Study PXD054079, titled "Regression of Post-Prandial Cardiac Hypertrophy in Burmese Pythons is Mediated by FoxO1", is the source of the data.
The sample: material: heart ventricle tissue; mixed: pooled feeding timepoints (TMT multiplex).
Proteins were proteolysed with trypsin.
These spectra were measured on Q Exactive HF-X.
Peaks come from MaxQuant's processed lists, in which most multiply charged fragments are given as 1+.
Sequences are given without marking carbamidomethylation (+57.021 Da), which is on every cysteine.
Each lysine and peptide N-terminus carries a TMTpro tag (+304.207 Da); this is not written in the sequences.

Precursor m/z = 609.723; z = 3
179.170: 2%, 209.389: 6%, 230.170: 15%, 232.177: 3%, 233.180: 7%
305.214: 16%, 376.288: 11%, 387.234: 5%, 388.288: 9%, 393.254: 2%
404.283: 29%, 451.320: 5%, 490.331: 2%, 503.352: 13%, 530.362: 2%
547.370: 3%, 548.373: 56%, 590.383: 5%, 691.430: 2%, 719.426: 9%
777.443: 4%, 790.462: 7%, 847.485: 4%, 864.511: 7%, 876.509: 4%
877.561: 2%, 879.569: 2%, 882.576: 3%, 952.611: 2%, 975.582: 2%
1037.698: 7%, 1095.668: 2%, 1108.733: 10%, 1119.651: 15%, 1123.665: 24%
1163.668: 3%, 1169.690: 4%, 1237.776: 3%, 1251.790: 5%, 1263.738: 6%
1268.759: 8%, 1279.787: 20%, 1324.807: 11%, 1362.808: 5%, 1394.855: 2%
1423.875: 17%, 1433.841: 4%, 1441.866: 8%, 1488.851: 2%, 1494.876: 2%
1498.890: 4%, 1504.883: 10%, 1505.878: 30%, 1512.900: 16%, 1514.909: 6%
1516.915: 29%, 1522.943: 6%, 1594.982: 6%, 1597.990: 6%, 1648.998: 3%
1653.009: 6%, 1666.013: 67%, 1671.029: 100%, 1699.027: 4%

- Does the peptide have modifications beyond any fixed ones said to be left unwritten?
  No reportable modification.

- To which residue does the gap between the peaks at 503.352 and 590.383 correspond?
  The spacing comes out at 87.031. That corresponds to serine (S), residue mass 87.032.

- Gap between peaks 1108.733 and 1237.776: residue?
  The two peaks differ by 129.043; this matches glutamate (E), residue mass 129.043.

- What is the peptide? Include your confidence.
  VVSEAGKPK (99%)

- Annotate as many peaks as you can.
  m/z 548.373: y2+
m/z 404.283: b1+
m/z 1279.787: b7+
m/z 1423.875: y8+
m/z 305.214: intact tag
m/z 503.352: b2+
m/z 1324.807: y7+
m/z 376.288: a1+
m/z 1108.733: y5+
m/z 719.426: b4+
m/z 1037.698: y4+
m/z 790.462: b5+
m/z 1251.790: a7+
m/z 451.320: y1+
m/z 590.383: b3+
m/z 847.485: b6+
m/z 1237.776: y6+
m/z 530.362: y2-H2O+
m/z 691.430: a4+

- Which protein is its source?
  Heat shock-related 70 kDa protein 2 (HSPA2, A0A9F2WGJ4), residues 95 to 103.

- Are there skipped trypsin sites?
  No.

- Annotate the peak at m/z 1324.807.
  Peak at m/z 1324.807, assigned y7+: the last 7 residues (SEAGKPK), charge 1+.

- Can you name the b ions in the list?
  b1, b2, b3, b4, b5, b6 and b7.